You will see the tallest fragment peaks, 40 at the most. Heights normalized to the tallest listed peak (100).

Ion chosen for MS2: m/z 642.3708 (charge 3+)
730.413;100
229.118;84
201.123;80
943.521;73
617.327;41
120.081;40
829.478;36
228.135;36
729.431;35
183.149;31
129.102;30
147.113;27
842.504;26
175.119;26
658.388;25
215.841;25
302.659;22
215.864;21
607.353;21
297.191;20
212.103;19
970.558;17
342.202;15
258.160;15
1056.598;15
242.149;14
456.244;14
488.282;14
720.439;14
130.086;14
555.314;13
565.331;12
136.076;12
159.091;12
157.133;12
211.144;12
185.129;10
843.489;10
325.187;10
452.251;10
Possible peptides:
1. GGPIAFADLIQIAAQQALK (90%)
Formula: C88H145N23O25; Calculated monoisotopic mass: 1924.0782 Da; Bonds covered: 6 of 18; Source protein: Thylakoid lumenal 29 kDa protein, chloroplastic (LOC100831503, I1J1F2); Neutral mass: 1924.091 Da; Residues the ladder does not order: G1-P3, A5-Q11, A14-L18
Fragment ions:
120.081: F immonium
129.102: y(1)-H2O
130.086: y(1)-NH3
147.113: y(1)
212.103: b(3)
297.191: a(4)
325.187: b(4)
342.202: internal-DLI
658.388: y(6)
729.431: y(7)
842.504: y(8)

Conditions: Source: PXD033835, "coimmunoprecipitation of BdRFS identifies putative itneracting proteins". The sample comes from Brachypodium distachyon. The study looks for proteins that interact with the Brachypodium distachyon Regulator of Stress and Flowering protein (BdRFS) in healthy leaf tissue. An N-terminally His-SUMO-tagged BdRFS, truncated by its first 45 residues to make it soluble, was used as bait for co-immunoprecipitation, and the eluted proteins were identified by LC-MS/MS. Sample conditions: material: leaf; health: healthy; extract: co-immunoprecipitation eluate, in-gel trypsin digest. Digestion was done with trypsin. Measured on Q Exactive HF (HCD).